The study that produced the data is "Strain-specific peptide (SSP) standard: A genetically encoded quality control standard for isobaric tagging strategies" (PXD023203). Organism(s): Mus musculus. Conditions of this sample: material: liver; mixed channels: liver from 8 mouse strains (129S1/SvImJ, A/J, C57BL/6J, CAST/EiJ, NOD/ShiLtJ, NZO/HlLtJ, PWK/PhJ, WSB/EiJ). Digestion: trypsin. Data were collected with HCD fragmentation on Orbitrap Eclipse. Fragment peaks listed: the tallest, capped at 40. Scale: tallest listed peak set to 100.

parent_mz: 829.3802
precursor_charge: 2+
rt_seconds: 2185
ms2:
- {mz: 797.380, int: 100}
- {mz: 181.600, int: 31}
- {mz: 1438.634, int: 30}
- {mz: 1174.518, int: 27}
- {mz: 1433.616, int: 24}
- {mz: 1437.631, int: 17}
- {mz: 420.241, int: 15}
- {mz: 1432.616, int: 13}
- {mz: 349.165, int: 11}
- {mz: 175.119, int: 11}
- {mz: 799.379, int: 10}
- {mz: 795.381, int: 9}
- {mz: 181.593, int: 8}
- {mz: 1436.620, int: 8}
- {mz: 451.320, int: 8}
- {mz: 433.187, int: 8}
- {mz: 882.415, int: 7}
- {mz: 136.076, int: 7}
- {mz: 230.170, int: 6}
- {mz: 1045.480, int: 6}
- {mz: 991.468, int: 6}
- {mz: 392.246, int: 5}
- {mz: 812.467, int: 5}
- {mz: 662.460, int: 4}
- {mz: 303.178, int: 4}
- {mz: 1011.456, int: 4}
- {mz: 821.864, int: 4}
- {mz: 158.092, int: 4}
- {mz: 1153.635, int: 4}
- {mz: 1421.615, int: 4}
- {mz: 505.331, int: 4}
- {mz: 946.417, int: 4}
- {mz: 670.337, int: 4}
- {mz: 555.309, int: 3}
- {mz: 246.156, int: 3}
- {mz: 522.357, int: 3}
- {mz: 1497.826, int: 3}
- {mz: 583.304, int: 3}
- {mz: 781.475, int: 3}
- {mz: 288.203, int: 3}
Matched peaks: 175.12 y1 +R; 246.16 y2 +A; 349.17 y3 +C; 420.24 b1 +(tmtpro)-D; 583.30 b2 +Y; 670.34 b3 +S; 799.38 b4 +E; 946.42 b5 +M(ox); 158.09 y1-NH3; 433.19 y4-NH3; 795.38 y7-CH4SO; 1011.46 y9-CH4SO; 1174.52 y10-CH4SO; 882.42 b5-CH4SO; 1045.48 b6-CH4SO; 392.25 a1; 555.31 a2; 797.38 p-CH4SO(2+); 136.08 immonium Y
Proposed sequence: (tmtpro)-DYSEM(ox)YVTCAR
Confidence: confident
Elemental formula: C64[13C]7H109N15[15N]2O24S2 | Precursor mass error: +0.6 ppm | Explained intensity: 55% | Protein: Regucalcin (Rgn, Q64374) | Residues: 254-264 | Organism: Mus musculus